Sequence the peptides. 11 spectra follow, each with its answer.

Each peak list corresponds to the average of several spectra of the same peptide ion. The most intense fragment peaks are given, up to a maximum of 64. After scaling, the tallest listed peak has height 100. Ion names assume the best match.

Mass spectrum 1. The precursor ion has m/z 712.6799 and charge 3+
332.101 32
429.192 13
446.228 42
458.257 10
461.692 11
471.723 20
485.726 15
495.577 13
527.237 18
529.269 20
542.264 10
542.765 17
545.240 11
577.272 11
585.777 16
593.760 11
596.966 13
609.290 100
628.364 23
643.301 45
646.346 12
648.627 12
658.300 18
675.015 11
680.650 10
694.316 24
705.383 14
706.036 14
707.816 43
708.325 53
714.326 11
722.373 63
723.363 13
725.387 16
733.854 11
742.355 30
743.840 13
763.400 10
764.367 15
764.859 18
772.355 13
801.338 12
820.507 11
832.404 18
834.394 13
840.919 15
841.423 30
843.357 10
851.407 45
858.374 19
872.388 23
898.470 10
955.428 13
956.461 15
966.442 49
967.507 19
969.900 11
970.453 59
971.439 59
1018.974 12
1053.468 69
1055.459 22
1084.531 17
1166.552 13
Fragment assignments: {"332.101": "int. SDE", "429.192": "b8(2+)", "446.228": "y4", "485.726": "b9(2+)", "527.237": "y9(2+)", "542.264": "b10(2+)", "585.777": "b11(2+)", "609.290": "y5", "643.301": "b12(2+)", "707.816": "b13(2+)", "708.325": "b13(2+) M+1", "722.373": "y6", "764.367": "b14(2+)", "764.859": "b14(2+) M+1", "834.394": "y7-17", "851.407": "y7", "966.442": "y8", "970.453": "b9", "1018.974": "y18(2+)", "1053.468": "y9", "1166.552": "y10"}
Rank 1: VPFMHGMGLISDELYEAAR (0.99)

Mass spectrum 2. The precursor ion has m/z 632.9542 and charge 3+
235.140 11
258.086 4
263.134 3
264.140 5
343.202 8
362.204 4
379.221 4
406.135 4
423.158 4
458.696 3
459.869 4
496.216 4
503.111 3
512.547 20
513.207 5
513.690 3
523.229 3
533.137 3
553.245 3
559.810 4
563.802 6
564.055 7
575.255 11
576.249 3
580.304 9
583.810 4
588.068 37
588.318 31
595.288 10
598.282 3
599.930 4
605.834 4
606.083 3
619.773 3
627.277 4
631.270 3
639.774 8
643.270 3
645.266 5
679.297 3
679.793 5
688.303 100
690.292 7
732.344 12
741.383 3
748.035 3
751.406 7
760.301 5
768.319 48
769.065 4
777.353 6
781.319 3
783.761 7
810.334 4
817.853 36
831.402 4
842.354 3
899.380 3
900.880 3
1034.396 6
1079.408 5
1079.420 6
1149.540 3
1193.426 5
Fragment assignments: {"235.140": "a2", "258.086": "int. C(cam)P", "263.134": "b2", "343.202": "y3", "362.204": "b3", "423.158": "int. YVC(cam)", "496.216": "y8(2+)", "512.547": "y13(3+)", "575.255": "y10(2+)", "595.288": "y5", "599.930": "y15(3+)", "627.277": "p-17(3+)", "631.270": "y11-17(2+)", "639.774": "y11(2+)", "679.297": "y12-18(2+)", "679.793": "y12-17(2+)", "688.303": "y12(2+)", "732.344": "y6", "768.319": "y13(2+)", "817.853": "y14(2+)", "831.402": "y7", "899.380": "y15(2+)"}
Rank 1: VYVC(cam)PEASC(cam)VHHDPAR (0.99)

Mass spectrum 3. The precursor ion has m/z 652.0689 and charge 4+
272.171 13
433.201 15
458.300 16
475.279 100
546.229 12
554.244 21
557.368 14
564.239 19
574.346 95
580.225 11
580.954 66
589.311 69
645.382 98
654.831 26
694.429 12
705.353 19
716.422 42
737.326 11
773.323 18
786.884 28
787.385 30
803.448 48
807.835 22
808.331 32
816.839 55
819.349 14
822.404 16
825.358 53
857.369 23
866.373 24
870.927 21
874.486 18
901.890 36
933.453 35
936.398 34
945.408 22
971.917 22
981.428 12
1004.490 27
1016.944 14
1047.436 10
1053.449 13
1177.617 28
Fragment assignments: {"475.279": "y5", "554.244": "b4", "574.346": "y6", "580.225": "int. PHEES", "645.382": "y7", "716.422": "y8", "773.323": "b13(2+)", "803.448": "y9", "807.835": "b14-18(2+)", "808.331": "b14-18(2+) M+1", "816.839": "b14(2+)", "825.358": "b7", "857.369": "b15-18(2+)", "866.373": "b15(2+)", "874.486": "y10", "901.890": "b16(2+)", "936.398": "b17-18(2+)", "945.408": "b17(2+)", "971.917": "b18-18(2+)", "1053.449": "b9"}
Rank 1: VMWHVGDPMPHEESVASAAVGSAIK (0.90)

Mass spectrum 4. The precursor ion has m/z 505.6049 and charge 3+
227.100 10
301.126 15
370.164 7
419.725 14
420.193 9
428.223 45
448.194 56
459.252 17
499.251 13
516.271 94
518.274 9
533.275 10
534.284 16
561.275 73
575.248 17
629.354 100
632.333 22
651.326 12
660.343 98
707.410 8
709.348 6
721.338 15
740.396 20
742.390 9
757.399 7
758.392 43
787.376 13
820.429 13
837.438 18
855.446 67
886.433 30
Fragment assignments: {"227.100": "int. PE", "301.126": "b2", "370.164": "int. GPNT", "420.193": "a3", "428.223": "y8(2+)", "448.194": "b3", "459.252": "y4", "516.271": "y5", "533.275": "a4", "561.275": "b4", "629.354": "y6", "660.343": "b5", "757.399": "b6", "758.392": "y7", "837.438": "y8-18", "855.446": "y8", "886.433": "b7"}
Rank 1: YHFIVPELGPNTK (0.99)

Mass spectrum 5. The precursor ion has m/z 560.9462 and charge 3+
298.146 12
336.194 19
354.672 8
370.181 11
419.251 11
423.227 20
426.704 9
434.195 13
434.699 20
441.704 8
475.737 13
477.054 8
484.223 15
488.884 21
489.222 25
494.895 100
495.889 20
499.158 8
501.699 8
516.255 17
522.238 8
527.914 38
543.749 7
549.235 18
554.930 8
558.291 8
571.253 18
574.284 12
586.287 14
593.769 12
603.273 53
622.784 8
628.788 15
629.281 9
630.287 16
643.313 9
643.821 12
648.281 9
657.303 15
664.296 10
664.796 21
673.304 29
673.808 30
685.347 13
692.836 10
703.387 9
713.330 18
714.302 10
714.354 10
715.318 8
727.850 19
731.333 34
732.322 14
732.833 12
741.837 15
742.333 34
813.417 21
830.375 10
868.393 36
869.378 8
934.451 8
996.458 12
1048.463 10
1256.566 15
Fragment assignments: {"298.146": "y3", "336.194": "b3", "423.227": "b4", "434.195": "int. QSFA", "434.699": "y8(2+)", "475.737": "b8(2+)", "494.895": "y13(3+)", "516.255": "y5", "527.914": "y14(3+)", "554.930": "p-18(3+)", "558.291": "a5", "574.284": "b10-18(2+)", "586.287": "b5", "603.273": "y6", "664.296": "y12-18(2+)", "664.796": "y12-17(2+)", "673.304": "y12(2+)", "673.808": "y12(2+) M+1", "685.347": "b6", "713.330": "y7-18", "714.302": "y7-17", "727.850": "b13(2+)", "731.333": "y7", "732.833": "y13-18(2+)", "741.837": "y13(2+)", "813.417": "b7", "868.393": "y8", "996.458": "y9"}
Rank 1: VVHSYVQHQSFAAAH (0.99)

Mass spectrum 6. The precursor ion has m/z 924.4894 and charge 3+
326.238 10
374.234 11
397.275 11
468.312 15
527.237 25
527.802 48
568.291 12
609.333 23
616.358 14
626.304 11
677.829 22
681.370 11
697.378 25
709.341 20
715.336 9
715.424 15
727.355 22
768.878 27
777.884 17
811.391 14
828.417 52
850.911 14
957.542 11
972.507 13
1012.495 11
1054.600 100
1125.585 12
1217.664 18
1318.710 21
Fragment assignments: {"326.238": "b3", "374.234": "y3", "397.275": "b4", "468.312": "b5", "527.237": "int. PSIND", "527.802": "y9(2+)", "568.291": "int. PELVE", "609.333": "y10(2+)", "616.358": "y5", "626.304": "int. PSINDV", "681.370": "int. PELVEI", "697.378": "b7", "715.424": "y6", "811.391": "b8-17", "828.417": "b8", "957.542": "y8", "972.507": "y17(2+)", "1012.495": "b10", "1054.600": "y9", "1125.585": "b11", "1217.664": "y10", "1318.710": "y11"}
Rank 1: VILAANDMPSINDVTYPELVEIINK (0.99)

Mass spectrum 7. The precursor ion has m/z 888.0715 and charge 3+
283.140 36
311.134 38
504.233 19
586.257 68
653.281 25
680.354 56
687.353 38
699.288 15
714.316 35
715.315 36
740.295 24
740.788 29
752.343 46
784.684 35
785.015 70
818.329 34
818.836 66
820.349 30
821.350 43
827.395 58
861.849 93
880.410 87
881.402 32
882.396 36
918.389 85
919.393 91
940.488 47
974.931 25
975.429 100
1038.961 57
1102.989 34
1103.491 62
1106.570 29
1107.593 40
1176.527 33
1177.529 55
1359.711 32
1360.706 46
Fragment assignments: {"283.140": "a2", "311.134": "b2", "586.257": "b4", "714.316": "b5", "740.295": "y11(2+)", "740.788": "y11(2+) M+1", "784.684": "y19(3+)", "785.015": "y19(3+) M+1", "818.329": "y13(2+)", "818.836": "y13(2+) M+1", "827.395": "b6", "861.849": "y14(2+)", "882.396": "p-17(3+)", "918.389": "y15(2+)", "940.488": "b7", "974.931": "b16(2+)", "1038.961": "y17(2+)", "1102.989": "y18(2+)", "1103.491": "y18(2+) M+1", "1176.527": "y19(2+)"}
Rank 1: YFFQQLISGVSYC(cam)HSMEIC(cam)HR (0.90)

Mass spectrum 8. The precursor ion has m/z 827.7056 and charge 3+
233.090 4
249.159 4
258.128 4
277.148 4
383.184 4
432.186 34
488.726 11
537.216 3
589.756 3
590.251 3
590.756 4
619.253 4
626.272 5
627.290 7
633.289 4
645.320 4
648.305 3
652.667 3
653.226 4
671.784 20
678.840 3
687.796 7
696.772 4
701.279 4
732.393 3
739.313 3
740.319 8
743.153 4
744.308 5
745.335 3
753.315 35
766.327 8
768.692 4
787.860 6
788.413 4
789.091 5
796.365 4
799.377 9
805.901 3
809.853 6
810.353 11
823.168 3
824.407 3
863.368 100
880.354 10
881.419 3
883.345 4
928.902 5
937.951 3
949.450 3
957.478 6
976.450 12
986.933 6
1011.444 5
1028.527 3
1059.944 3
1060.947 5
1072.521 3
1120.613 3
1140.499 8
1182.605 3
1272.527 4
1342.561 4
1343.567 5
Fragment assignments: {"233.090": "b2-18", "249.159": "int. YI-28", "277.148": "int. YI", "432.186": "y7(2+)", "488.726": "y8(2+)", "626.272": "b5", "671.784": "b11(2+)", "744.308": "b12-18(2+)", "753.315": "b12(2+)", "799.377": "y7-64", "809.853": "b13(2+)", "810.353": "b13(2+) M+1", "863.368": "y7", "883.345": "b7", "976.450": "y8", "1011.444": "b8", "1342.561": "b11", "1343.567": "b11 M+1"}
Rank 1: YSLFDPC(cam)KEMAYIPLDEDM(ox)K (0.90)

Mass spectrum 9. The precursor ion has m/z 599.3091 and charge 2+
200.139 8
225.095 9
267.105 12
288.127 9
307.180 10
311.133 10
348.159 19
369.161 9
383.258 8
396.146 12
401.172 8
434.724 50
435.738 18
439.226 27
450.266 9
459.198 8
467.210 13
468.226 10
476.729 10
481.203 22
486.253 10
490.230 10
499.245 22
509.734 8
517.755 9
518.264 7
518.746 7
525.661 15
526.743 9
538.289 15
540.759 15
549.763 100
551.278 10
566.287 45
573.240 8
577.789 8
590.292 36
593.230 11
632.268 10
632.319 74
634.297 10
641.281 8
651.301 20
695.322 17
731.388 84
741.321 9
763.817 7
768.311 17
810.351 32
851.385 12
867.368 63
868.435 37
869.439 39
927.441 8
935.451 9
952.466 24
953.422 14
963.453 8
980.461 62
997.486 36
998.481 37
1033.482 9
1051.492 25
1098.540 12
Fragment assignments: {"200.139": "y2-18", "267.105": "int. EH", "348.159": "b6(2+)", "434.724": "y8(2+)", "439.226": "a4", "467.210": "b4", "481.203": "int. HVED", "486.253": "y5-17", "490.230": "y9-18(2+)", "499.245": "y9(2+)", "538.289": "a5", "540.759": "y10-18(2+)", "549.763": "y10(2+)", "566.287": "b5", "590.292": "p-18(2+)", "632.319": "y6", "695.322": "b6", "731.388": "y7", "810.351": "b7", "867.368": "b8", "868.435": "y8", "869.439": "y8 M+1", "952.466": "a9", "980.461": "b9", "997.486": "y9", "998.481": "y9 M+1", "1033.482": "b10-18", "1051.492": "b10", "1098.540": "y10"}
Rank 1: VTEHVEDGLAK (0.99)

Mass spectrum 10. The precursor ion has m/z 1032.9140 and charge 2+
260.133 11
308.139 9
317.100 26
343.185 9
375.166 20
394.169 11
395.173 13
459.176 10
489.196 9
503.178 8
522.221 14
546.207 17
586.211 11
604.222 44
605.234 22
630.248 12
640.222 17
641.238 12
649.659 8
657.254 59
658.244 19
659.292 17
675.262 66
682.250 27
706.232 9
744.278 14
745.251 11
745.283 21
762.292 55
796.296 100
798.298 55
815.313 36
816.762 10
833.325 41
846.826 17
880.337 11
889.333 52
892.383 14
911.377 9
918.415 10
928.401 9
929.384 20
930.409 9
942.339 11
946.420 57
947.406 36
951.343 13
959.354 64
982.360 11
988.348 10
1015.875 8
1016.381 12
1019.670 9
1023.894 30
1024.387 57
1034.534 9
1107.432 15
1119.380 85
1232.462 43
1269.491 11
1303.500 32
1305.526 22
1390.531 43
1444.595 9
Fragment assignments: {"260.133": "a2", "317.100": "int. SND", "343.185": "int. ASAL", "375.166": "b3", "394.169": "y3", "489.196": "b4", "503.178": "int. WSND", "522.221": "y4", "586.211": "b5-18", "604.222": "b5", "605.234": "b5 M+1", "657.254": "b6-18", "658.244": "b6-17", "675.262": "b6", "682.250": "y5", "744.278": "b7-18", "745.251": "b7-17", "762.292": "b7", "796.296": "y6", "815.313": "b8-18", "833.325": "b8", "880.337": "y15-18(2+)", "889.333": "y15(2+)", "918.415": "a9", "928.401": "b9-18", "929.384": "b9-17", "942.339": "y7-17", "946.420": "b9", "959.354": "y7", "982.360": "y16(2+)", "1023.894": "p-18(2+)", "1024.387": "p-17(2+)", "1119.380": "y8", "1232.462": "y9", "1269.491": "b11", "1303.500": "y10", "1390.531": "y11"}
Rank 1: TWSNDASALC(cam)YNC(cam)QSC(cam)K (0.99)

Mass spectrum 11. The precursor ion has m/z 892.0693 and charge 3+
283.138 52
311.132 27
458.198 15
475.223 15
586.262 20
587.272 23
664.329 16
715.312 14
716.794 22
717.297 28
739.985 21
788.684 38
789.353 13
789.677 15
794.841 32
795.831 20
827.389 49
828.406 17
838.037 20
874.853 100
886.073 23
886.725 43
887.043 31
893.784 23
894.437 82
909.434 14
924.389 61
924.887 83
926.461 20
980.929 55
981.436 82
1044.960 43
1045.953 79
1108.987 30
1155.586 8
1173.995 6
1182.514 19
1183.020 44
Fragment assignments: {"283.138": "a2", "311.132": "b2", "458.198": "b3", "586.262": "b4", "716.794": "y11(2+)", "717.297": "y11(2+) M+1", "788.684": "y19(3+)", "794.841": "y13(2+)", "827.389": "b6", "828.406": "b6 M+1", "874.853": "y14(2+)", "909.434": "b7-17", "924.389": "y15(2+)", "924.887": "y15(2+) M+1", "926.461": "b7", "980.929": "y16(2+)", "981.436": "y16(2+) M+1", "1044.960": "y17(2+)", "1108.987": "y18(2+)", "1173.995": "y19-17(2+)", "1182.514": "y19(2+)", "1183.020": "y19(2+) M+1"}
Rank 1: YFFQQLVC(cam)GVSFC(cam)HAMNIC(cam)HR (0.90)

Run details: The sample comes from Zea mays. The method of fragmentation was CID.